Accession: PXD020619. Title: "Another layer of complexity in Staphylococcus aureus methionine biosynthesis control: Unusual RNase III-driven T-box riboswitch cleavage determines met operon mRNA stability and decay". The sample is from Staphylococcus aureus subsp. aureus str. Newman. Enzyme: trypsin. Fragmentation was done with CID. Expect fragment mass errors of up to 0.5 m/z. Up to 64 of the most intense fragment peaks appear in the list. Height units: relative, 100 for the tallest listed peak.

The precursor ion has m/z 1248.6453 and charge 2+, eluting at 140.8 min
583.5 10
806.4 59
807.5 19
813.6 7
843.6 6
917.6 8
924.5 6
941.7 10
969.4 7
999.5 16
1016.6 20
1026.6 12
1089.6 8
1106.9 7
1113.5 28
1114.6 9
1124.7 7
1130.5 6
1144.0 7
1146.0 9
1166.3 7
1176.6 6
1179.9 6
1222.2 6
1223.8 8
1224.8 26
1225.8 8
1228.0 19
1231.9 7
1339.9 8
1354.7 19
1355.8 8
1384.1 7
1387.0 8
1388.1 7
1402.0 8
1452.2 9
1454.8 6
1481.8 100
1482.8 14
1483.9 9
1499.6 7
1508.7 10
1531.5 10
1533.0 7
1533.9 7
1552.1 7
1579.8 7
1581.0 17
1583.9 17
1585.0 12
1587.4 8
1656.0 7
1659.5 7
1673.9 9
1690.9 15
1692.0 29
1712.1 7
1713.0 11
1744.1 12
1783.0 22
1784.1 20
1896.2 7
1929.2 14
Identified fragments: y6 (806.4), y7 +Y (969.4), y8 +G (1026.6), y9 +S (1113.5), y11 +LQ (1354.7), y12 +Q (1482.8), y13 +T (1583.9), y15 +AQ (1783.0), y16 +I (1896.2), b15 (1690.9), y10-18 (1223.8), b5-18 (583.5), b10-18 (1124.7), b15-17 (1673.9), y6 isotope (807.5), y9 isotope (1114.6), y12 isotope (1483.9), y13 isotope (1585.0), y15 isotope (1784.1)
Putative IDs:
1) EMLNLIAQTQLQSGYPYLMFK(+8) (prob. 99%)
Modified residues: a heavy SILAC label on K21
Formula: C108[13C]6H178N24[15N]2O32S2
Calculated monoisotopic mass: 2495.2684 Da
Mass error: +3.1 ppm
Matched intensity: 36%
Bonds covered: 9 of 20
Protein's organism: Staphylococcus aureus
Stretches of unproven order: E1-L5, A7-Q8, L11-Q12, P16-K21